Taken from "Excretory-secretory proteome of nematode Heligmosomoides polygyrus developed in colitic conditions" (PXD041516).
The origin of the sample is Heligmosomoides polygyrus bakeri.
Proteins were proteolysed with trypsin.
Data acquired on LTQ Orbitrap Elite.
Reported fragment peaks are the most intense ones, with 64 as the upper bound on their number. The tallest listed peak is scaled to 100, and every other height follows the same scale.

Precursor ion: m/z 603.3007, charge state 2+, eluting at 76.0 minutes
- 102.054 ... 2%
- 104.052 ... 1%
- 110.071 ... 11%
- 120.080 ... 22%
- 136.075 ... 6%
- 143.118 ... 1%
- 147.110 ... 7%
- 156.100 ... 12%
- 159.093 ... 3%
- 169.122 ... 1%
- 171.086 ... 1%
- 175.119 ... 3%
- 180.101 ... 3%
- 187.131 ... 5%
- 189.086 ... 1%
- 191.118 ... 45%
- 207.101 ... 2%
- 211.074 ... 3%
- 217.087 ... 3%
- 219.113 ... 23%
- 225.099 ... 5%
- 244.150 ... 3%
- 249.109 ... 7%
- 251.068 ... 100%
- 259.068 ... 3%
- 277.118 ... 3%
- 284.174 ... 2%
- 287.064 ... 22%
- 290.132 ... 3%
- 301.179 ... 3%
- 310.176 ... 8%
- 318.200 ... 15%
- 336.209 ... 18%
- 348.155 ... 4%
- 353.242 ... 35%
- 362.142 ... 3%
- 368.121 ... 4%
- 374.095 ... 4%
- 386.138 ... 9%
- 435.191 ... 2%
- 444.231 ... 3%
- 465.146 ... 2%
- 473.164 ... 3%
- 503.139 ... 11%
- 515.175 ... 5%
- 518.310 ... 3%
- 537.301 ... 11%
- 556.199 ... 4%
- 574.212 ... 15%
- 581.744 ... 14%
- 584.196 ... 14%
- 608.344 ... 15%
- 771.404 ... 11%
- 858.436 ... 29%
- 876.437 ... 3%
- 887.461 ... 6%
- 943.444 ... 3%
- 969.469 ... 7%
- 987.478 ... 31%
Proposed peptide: AFESYAGGIYK
Probability correct: 0.90
Modified residues: none
Mass error: +8.6 ppm
Explained intensity: 37%
Backbone bonds with an ion: 7 of 10
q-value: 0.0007
Source protein: cathepsin X (HPBE_LOCUS6195, A0A183FHF3)
Observed mass: 1204.587 Da
Stretches of unproven order: A1-F2, G7-I9
Fragment ions: a2 (191.118) | y9 (987.478) | y8 (858.436) | b2 (219.113) | imm(F) (120.080) | y6 (608.344) | y5 (537.301) | y7 (771.404) | y2 (310.176) | y1 (147.110) | y9-H2O (969.469) | imm(Y) (136.075) | b3 (348.155) | imm(E) (102.054) | b4 (435.191)